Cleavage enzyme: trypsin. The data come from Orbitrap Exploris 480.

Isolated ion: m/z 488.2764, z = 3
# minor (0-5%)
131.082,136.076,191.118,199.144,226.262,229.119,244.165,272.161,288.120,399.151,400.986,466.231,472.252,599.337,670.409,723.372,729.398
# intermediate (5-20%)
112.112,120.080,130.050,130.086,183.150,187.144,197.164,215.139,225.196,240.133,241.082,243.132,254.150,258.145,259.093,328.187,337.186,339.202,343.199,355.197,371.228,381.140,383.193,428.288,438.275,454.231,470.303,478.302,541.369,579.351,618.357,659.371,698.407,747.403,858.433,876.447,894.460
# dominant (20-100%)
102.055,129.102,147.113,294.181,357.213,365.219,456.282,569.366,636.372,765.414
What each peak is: 147.113 y1; 294.181 y2; 365.219 y3; 478.302 y4; 579.351 y5; 636.372 y6; 765.414 y7; 894.460 y8; 258.145 b2; 357.213 b3; 456.282 b4; 569.366 b5; 698.407 b6; 129.102 y1-H2O; 130.086 y1-NH3; 618.357 y6-H2O; 747.403 y7-H2O; 876.447 y8-H2O; 240.133 b2-H2O; 339.202 b3-H2O; 438.275 b4-H2O; 428.288 a4; 541.369 a5; 670.409 a6; 187.144 int. TI-CO; 199.144 int. VV; 215.139 int. TI; 229.119 int. EV; 241.082 int. EE-H2O; 243.132 int. LE; 254.150 int. GTI-H2O; 259.093 int. EE; 272.161 int. GTI; 288.120 int. EGT; 328.187 int. EVV; 343.199 int. GTIA; 102.055 imm(E); 120.080 imm(F)
Sequence: KEVVLEEGTIAFK 0.99
Modifications: none; Chemical formula: C67H111N15O21; Precursor error: -0.4 ppm; Cleavages seen: 11 of 12; Precursor neutral mass: 1461.807 Da